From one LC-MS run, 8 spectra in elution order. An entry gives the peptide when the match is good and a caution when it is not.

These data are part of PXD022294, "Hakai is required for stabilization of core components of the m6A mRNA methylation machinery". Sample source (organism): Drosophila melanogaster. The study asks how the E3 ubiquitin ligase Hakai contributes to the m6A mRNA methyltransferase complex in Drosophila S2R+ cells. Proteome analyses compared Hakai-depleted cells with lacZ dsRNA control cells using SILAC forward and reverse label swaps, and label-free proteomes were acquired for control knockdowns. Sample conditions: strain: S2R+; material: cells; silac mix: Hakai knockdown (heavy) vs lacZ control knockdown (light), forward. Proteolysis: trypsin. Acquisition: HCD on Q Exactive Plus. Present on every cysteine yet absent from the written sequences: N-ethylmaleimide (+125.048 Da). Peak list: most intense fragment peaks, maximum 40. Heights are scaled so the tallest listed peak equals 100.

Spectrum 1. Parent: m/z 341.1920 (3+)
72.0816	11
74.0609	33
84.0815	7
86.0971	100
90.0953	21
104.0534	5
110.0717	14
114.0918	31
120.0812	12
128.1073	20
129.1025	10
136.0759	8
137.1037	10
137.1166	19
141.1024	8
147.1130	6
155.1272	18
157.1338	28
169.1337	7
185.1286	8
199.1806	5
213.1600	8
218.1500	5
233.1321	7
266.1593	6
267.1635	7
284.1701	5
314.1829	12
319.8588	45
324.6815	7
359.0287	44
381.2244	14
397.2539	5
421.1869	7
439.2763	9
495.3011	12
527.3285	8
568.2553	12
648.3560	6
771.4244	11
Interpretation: M(ox)IINHIEK(+8) (85%)
Explained intensity: 41%
Backbone bonds with an ion: 5 of 7
Neutral mass: 1020.554 Da
Order not shown by the fragments: M1-I2, N4-H5
Peak annotations: 86.0971 (immonium L/I), 104.0534 (immonium M), 110.0717 (immonium H), 137.1166 (y1-H2O), 155.1272 (y1), 233.1321 (a2), 266.1593 (y2-H2O), 284.1701 (y2), 319.8588 (parent-CH4SO+++), 324.6815 (y5++), 381.2244 (y6++), 397.2539 (y3), 648.3560 (y5)

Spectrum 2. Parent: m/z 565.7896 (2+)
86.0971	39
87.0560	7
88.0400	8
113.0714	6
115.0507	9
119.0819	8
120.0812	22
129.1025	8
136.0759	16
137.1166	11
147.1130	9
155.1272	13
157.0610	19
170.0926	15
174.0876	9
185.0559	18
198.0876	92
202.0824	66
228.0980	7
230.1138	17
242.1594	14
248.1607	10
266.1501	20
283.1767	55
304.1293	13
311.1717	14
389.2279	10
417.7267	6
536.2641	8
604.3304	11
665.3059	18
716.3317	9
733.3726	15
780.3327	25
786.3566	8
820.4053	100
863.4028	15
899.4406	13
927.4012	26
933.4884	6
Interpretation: (+26)-NGISEENLTK (85%)
Explained intensity: 49%
Backbone bonds with an ion: 6 of 9
Neutral mass: 1129.565 Da
Order not shown by the fragments: N1-G2, E6-L8
Peak annotations: 86.0971 (immonium L/I), 87.0560 (immonium N), 113.0714 (a1), 129.1025 (y1-H2O), 147.1130 (y1), 170.0926 (a2), 198.0876 (b2), 248.1607 (y2), 283.1767 (a3), 311.1717 (b3), 604.3304 (y5), 733.3726 (y6), 820.4053 (y7), 933.4884 (y8)

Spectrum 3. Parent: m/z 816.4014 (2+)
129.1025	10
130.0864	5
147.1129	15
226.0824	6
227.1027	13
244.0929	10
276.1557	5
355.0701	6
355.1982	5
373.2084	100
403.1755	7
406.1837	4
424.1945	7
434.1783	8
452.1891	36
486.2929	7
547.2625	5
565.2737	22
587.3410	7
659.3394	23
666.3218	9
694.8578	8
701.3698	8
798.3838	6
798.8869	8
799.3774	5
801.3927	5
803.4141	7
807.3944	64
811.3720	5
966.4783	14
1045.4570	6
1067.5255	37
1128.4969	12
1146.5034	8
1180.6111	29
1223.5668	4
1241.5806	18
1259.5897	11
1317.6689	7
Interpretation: (ac)-SNAHLTYSETLPEK (80%)
Neutral mass: 1630.788 Da
Peak annotations: 129.1025 (y1-H2O), 130.0864 (y1-NH3), 147.1129 (y1), 226.0824 (b2-H2O), 227.1027 (internal-PE), 244.0929 (b2), 276.1557 (y2), 355.1982 (y3-H2O), 373.2084 (y3), 424.1945 (a4), 434.1783 (b4-H2O), 452.1891 (b4), 486.2929 (y4), 547.2625 (b5-H2O), 565.2737 (b5), 587.3410 (y5), 659.3394 (y11++), 666.3218 (b6), 694.8578 (y12++), 803.4141 (y7), 807.3944 (parent-H2O++), 811.3720 (b7-H2O), 966.4783 (y8), 1045.4570 (b9), 1067.5255 (y9), 1128.4969 (b10-H2O), 1146.5034 (b10), 1180.6111 (y10), 1241.5806 (b11-H2O), 1259.5897 (b11), 1317.6689 (y11)

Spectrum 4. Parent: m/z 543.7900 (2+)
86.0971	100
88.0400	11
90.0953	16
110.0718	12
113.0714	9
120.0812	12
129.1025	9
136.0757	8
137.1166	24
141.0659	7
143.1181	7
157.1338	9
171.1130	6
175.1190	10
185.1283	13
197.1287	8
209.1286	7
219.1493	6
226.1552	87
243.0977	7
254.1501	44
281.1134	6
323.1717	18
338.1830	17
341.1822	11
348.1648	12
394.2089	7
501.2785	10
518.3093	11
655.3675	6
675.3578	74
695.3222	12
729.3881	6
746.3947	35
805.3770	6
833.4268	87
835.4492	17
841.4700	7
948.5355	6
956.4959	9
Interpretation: (+26)-NLSAPQQFR (85%)
Explained intensity: 68%
Backbone bonds with an ion: 5 of 8
Neutral mass: 1085.565 Da
Order not shown by the fragments: P5-F8
Peak annotations: 86.0971 (immonium L/I), 113.0714 (a1), 120.0812 (immonium F), 141.0659 (b1), 175.1190 (y1), 226.1552 (a2), 254.1501 (b2), 323.1717 (b3-H2O), 338.1830 (y5++), 341.1822 (b3), 394.2089 (b4-H2O), 675.3578 (y5), 746.3947 (y6), 833.4268 (y7)

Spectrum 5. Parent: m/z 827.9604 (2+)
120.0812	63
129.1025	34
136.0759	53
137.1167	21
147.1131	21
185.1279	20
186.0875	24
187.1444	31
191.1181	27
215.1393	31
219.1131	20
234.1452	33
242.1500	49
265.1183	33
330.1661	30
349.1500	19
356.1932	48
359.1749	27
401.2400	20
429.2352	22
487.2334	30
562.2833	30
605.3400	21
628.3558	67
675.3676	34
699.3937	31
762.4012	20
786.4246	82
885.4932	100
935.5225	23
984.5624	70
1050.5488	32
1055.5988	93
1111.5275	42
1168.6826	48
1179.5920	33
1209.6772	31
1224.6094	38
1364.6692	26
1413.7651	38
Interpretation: LQNMLAVVSAPTQFK(+8) (99%)
Explained intensity: 52%
Backbone bonds with an ion: 9 of 14
Neutral mass: 1653.906 Da
Order not shown by the fragments: L1-Q2, P11-K15
Peak annotations: 120.0812 (immonium F), 137.1167 (y1-H2O), 185.1279 (internal-LA), 242.1500 (b2), 356.1932 (b3), 359.1749 (internal-NML), 487.2334 (b4), 628.3558 (y5), 699.3937 (y6), 786.4246 (y7), 885.4932 (y8), 984.5624 (y9), 1055.5988 (y10), 1168.6826 (y11), 1413.7651 (y13)

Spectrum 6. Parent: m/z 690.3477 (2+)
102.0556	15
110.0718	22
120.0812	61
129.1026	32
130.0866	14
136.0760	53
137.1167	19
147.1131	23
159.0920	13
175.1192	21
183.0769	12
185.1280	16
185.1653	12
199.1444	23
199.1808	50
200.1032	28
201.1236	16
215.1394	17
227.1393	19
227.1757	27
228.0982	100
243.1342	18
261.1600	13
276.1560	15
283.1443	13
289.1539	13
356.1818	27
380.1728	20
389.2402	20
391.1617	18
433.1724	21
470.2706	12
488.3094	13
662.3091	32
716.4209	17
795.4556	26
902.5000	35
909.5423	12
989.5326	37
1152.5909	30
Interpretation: (+26)-SNYSWDIVIEK (80%)
Neutral mass: 1378.681 Da
Peak annotations: 102.0556 (immonium E), 129.1026 (y1-H2O), 130.0866 (y1-NH3), 136.0760 (immonium Y), 147.1131 (y1), 159.0920 (immonium W), 200.1032 (a2), 215.1394 (internal-IE-CO), 228.0982 (b2), 243.1342 (internal-IE), 276.1560 (y2), 389.2402 (y3), 391.1617 (b3), 488.3094 (y4), 716.4209 (y6), 902.5000 (y7), 989.5326 (y8), 1152.5909 (y9)

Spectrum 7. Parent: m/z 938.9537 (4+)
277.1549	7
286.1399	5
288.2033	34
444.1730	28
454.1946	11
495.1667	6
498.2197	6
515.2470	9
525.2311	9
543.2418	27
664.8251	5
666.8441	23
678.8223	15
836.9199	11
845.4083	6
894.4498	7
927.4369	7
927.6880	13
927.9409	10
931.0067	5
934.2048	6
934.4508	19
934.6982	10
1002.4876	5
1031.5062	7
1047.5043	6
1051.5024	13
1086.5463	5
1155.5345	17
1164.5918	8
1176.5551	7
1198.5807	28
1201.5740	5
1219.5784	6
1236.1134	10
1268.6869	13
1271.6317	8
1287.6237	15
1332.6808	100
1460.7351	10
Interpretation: CHEGPVTGLSLHPTGDYLLSTSSDKHWAFSDIR with an M+1 precursor (60%)
Neutral mass: 3751.786 Da (M+1 peak)
Peak annotations: 288.2033 (y2), 495.1667 (b3), 678.8223 (b12++), 894.4498 (y7), 934.2048 (parent-H2O++++), 934.4508 (parent-NH3++++), 934.6982 (parent-NH3++++ iso1), 1031.5062 (y8), 1086.5463 (y30+++), 1155.5345 (b31+++), 1198.5807 (y21++), 1201.5740 (b11-H2O), 1219.5784 (b11)

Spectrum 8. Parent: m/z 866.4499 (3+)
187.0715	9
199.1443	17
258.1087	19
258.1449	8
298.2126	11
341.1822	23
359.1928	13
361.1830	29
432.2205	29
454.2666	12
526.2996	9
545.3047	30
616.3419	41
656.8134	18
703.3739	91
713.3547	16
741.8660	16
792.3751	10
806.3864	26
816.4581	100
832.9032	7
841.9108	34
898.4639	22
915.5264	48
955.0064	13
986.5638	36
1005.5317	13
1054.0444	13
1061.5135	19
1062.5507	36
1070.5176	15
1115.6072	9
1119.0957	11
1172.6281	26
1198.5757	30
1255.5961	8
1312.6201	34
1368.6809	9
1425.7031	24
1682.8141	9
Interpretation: VVVVEDHYQ(deam)QGGLGEAVLSALAGER (90%)
Explained intensity: 78%
Backbone bonds with an ion: 16 of 24
Neutral mass: 2596.328 Da
Order not shown by the fragments: V4-Q9, G23-R25
Peak annotations: 187.0715 (internal-GE), 199.1443 (b2), 258.1087 (internal-Q(deam)Q), 298.2126 (b3), 361.1830 (y3), 432.2205 (y4), 545.3047 (y5), 616.3419 (y6), 656.8134 (b12++), 703.3739 (y7), 713.3547 (b13++), 741.8660 (b14++), 806.3864 (b15++), 816.4581 (y8), 832.9032 (b16-H2O++), 841.9108 (b16++), 915.5264 (y9), 986.5638 (y10), 1070.5176 (b9), 1115.6072 (y11), 1172.6281 (y12), 1198.5757 (b10), 1255.5961 (b11), 1312.6201 (b12), 1425.7031 (b13), 1682.8141 (b16)